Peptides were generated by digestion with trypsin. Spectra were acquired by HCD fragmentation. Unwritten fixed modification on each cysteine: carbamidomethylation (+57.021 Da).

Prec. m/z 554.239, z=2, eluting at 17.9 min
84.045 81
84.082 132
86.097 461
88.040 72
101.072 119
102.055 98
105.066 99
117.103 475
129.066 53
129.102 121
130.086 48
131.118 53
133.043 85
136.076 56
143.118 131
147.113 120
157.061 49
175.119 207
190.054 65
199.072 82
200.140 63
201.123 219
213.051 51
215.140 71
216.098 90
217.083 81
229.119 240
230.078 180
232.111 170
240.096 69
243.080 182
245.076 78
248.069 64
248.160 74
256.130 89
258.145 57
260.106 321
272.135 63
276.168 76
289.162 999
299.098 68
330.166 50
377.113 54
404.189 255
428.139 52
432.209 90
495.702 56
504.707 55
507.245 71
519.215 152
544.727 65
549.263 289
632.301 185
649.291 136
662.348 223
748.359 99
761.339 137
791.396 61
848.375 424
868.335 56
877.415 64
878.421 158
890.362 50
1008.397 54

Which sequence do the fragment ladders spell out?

Precursor record: m/z 554.239 | charge 2+ | neutral mass 1106.463 Da.

We read the y series from the C-terminus, starting from water plus a proton (19.018):
y1 175.119: +156.101 = R
y2 289.162: +114.043 = N
y3 404.189: +115.027 = a gap consistent with D
y4 519.215: +115.026 = D
y5 632.301: +113.086 = L/I
y6 761.339: +129.038 = E
y7 848.375: +87.036 = S
y8 1008.397: +160.022 = C(+57.02)
Last y -> MH+ (whole peptide): 99.07 = V

Together the steps give VCSELD[115.027]NR, with each open stretch written as its mass. Leu and Ile weigh the same, so both are written L.

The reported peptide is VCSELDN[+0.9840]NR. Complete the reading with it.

115.027 = N[+0.9840] (calculated 115.027)
Whole peptide: calculated 1106.466 Da, measured 1106.463.

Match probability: 0.99
Peak annotations: y1 (175.119); y2 (289.162); y3 (404.189); y4 (519.215); y5 (632.301); y6 (761.339); y7 (848.375); y8 (1008.397); y8 2+ (504.707); b2 (260.106); y2-NH3 (272.135); y8-H2O 2+ (495.702); a2 (232.111); internal SE-H2O (199.072); internal LD-CO (201.123); internal SE (217.083); internal LD (229.119); internal N[+0.9840]N (230.078); internal CS (248.069); internal SEL (330.166); internal CSE (377.113); immonium E-H2O (84.045); immonium L/I (86.097); immonium D (88.040); immonium E (102.055); immonium C(cam) (133.043)